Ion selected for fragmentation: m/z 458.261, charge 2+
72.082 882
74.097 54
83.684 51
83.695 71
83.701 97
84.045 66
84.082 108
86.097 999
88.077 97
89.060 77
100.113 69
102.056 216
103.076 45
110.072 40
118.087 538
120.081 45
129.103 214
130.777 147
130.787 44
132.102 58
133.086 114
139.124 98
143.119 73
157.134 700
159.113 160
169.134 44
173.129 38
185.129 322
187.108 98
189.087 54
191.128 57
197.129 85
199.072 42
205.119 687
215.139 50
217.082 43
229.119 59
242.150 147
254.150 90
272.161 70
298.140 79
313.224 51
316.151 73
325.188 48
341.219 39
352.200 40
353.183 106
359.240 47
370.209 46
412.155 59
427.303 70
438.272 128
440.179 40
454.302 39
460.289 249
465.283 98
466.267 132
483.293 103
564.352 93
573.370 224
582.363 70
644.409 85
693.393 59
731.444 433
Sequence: QLAGLVESV (99%)
Mods: none | Chemical formula: C40H70N10O14 | Intensity explained: 61% | Cleavages seen: 6 of 8 | Observed mass: 914.507 Da
Peak annotations:
ion	m/z
immonium V	72.082
immonium E-H2O	84.045
immonium L/I	86.097
immonium E	102.056
y1	118.087
internal LA-CO	157.134
internal LA	185.129
y2-H2O	187.108
internal ES-CO	189.087
internal ES-H2O	199.072
y2	205.119
internal ES	217.082
internal VE	229.119
b2	242.150
y3-H2O	316.151
internal AGLV	341.219
b4-H2O	352.200
b4-NH3	353.183
b4	370.209
b5-H2O	465.283
b5-NH3	466.267
b5	483.293
b6-H2O	564.352
b6	582.363
b7-H2O	693.393

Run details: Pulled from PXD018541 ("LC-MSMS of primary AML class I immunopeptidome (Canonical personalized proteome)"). The specimen is from Homo sapiens. Conditions of this sample: material: leukemic blasts; clinical group: acute myeloid leukemia; extract: MHC class I peptides. Was there a digestion step? No, the peptides were measured without protease treatment. The instrument was Q Exactive HF.